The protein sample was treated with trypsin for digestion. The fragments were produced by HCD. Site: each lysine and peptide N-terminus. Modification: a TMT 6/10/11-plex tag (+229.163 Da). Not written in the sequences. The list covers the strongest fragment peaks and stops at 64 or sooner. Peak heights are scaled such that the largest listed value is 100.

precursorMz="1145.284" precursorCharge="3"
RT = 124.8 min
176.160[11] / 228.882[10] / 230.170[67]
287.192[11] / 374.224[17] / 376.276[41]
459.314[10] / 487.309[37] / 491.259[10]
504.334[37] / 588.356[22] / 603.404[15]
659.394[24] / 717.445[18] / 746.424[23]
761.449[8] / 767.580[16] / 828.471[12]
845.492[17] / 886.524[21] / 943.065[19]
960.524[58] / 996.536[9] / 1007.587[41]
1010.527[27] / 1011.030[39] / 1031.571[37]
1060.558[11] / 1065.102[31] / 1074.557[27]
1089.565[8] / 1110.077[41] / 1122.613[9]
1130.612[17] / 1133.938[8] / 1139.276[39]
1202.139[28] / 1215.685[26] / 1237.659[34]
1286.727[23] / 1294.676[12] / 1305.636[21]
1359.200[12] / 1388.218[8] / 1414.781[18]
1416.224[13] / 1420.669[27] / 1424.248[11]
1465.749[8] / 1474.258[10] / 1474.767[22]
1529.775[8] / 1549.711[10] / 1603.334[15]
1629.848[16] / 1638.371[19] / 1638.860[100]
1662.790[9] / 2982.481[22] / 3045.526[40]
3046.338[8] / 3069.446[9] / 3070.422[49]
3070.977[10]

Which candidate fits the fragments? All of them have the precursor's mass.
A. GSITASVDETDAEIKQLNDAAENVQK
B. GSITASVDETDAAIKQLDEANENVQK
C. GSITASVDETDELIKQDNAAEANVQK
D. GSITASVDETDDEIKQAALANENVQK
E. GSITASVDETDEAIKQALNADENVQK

Answer: D

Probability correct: 99%
Peak identities:
* 230.17 = tag ion
* 960.52 = b8
* 376.28 = y1
* 1110.08 = b17²⁺
* 1007.59 = y14²⁺
* 1139.28 = prec-H2O³⁺
* 1011.03 = b15²⁺ iso1
* 487.31 = b3
* 1031.57 = y7
* 504.33 = y2
* 1237.66 = b20²⁺
* 1065.10 = y15²⁺
* 1202.14 = b19²⁺
* 1074.56 = b16²⁺
* 1010.53 = b15²⁺
* 1420.67 = b12
* 1215.69 = y9
* 659.39 = b5
* 746.42 = b6
* 1286.73 = y10
* 1474.77 = y23²⁺ iso1
* 588.36 = b4
* 886.52 = y12²⁺
* 1305.64 = b11
* 943.07 = y13²⁺
* 717.45 = y4
* 1414.78 = y11
* 374.22 = b2
* 845.49 = b7
* 603.40 = y3
* 1416.22 = b23²⁺
* 828.47 = y5-H2O
* 1294.68 = b21²⁺
* 1359.20 = b22²⁺
* 287.19 = b1
* 1549.71 = b13
* 1474.26 = y23²⁺
* 459.31 = a3
* 1122.61 = y16²⁺
* 1662.79 = b14
* 1465.75 = b24²⁺
* 1388.22 = y21²⁺
* 1529.78 = b25²⁺
* 1089.57 = b9